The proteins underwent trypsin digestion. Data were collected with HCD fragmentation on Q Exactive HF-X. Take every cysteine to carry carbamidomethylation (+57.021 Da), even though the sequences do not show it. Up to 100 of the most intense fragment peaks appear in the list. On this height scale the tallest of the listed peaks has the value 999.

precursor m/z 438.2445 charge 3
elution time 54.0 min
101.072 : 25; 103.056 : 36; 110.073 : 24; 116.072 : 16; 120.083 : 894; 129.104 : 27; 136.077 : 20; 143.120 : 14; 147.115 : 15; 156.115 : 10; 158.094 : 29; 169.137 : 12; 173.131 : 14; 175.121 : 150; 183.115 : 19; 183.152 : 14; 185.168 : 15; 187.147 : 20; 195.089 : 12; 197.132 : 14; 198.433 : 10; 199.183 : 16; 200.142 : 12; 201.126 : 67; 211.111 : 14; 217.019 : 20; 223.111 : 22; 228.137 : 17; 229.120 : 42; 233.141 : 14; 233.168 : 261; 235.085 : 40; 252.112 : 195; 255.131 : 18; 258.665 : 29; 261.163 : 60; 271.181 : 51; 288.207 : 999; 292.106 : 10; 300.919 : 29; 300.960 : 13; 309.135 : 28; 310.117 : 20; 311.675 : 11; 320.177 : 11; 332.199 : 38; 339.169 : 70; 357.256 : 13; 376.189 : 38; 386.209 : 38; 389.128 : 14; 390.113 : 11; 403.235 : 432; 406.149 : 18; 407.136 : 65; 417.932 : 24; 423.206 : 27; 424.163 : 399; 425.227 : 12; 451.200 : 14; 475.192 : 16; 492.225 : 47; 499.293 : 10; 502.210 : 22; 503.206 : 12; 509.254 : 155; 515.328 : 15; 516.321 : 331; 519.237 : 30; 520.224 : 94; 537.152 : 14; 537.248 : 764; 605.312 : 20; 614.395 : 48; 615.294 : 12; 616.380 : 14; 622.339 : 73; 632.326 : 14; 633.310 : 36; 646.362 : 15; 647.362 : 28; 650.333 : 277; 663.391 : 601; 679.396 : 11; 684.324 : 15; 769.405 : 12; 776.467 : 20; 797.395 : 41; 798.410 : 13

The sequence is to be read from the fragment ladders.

Precursor m/z 438.2445 at 3+ works out to 1311.712 Da neutral mass.

Reading from the C-terminal end, the y series starts at water plus a proton (19.018):
y1 175.121: +156.103 = R
y2 288.207: +113.086 = L/I
y3 403.235: +115.028 = D
y4 516.321: +113.086 = L/I
y5 663.391: +147.070 = F
From the end of the y ladder to the whole peptide (MH+): 649.33 = a gap of unknown composition

b ions: N-terminus first, starting mass one proton (1.007):
b2 252.112: +251.105 = a gap that may be H + N (this step gives no order)
b3 309.135: +57.023 = G
b4 424.163: +115.028 = D
b5 537.248: +113.085 = L/I
b6 650.333: +113.085 = L/I

So far the sequence reads <251.105>GDLLFLDLR, with masses in place of the unread parts. Each L may be isoleucine.

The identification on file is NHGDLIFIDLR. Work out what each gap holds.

The gap of 251.105 is NH, calculated 251.102.
Total: 1311.694 Da calculated, 1311.712 Da from the precursor.

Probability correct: 99%
Peak assignments:
mz,ion
175.121,y1
288.207,y2
403.235,y3
516.321,y4
258.665,y4^2+
663.391,y5
332.199,y5^2+
252.112,b2
309.135,b3
424.163,b4
537.248,b5
650.333,b6
158.094,y1-17
271.181,y2-17
386.209,y3-17
499.293,y4-17
646.362,y5-17
235.085,b2-17
292.106,b3-17
406.149,b4-18
407.136,b4-17
519.237,b5-18
520.224,b5-17
632.326,b6-18
633.310,b6-17
509.254,a5
622.339,a6
195.089,HG internal
201.126,DL-28 internal
229.120,DL internal
233.168,IF-28 internal
261.163,IF internal
310.117,HGD internal
376.189,FID internal
423.206,HGDL internal
110.073,immonium H
120.083,immonium F